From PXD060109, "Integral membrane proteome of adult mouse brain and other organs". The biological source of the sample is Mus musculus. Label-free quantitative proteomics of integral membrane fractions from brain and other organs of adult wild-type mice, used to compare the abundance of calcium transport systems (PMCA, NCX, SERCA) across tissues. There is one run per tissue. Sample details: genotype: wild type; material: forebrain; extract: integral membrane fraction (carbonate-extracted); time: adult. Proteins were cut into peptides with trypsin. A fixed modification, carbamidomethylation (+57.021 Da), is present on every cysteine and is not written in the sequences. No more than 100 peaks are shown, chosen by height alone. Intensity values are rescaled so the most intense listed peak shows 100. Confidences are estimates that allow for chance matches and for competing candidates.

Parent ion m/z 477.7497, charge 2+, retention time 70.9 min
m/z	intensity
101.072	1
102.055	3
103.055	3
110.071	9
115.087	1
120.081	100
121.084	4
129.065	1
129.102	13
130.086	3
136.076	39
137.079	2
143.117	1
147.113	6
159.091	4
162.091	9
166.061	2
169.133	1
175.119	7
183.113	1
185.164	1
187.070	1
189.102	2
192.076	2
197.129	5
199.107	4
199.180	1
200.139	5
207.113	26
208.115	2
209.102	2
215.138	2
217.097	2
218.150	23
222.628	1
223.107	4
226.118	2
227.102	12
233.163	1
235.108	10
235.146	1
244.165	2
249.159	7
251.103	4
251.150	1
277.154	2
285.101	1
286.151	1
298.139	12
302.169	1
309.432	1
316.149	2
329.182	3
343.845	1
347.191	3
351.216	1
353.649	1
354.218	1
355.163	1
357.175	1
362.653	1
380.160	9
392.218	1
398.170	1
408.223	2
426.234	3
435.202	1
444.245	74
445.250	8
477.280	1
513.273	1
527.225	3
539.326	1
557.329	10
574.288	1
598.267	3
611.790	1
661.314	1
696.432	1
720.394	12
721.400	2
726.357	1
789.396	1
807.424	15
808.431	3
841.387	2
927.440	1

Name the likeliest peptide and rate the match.
FSYIPEAK
Certainty: firm
Also possible: -

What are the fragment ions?
Imm-E 102.055, Imm-F 120.081, Imm-F isotope 121.084, y1-H2O 129.102, y1-NH3 130.086, Imm-Y 136.076, Imm-Y isotope 137.079, y1 147.113, internal-PE-CO 199.107, y2-H2O 200.139, a2 207.113, a2 isotope 208.115, b2-H2O 217.097, y2 218.150, y4++ 222.628, internal-SY-CO 223.107, internal-PE 227.102, b2 235.108, internal-YI-CO 249.159, internal-SY 251.103, internal-YI 277.154, internal-PEA 298.139, y3-H2O 329.182, y3 347.191, b3-H2O 380.160, b3 398.170, y4-H2O 426.234, y4 444.245, y4 isotope 445.250, y5 557.329, y6 720.394, y6 isotope 721.400, y7 807.424, y7 isotope 808.431
Probably mixed in: ELEGYDKYMER (3+), giving y1 175.119, y3 435.202, y4 598.267, y5 726.357, y6 841.387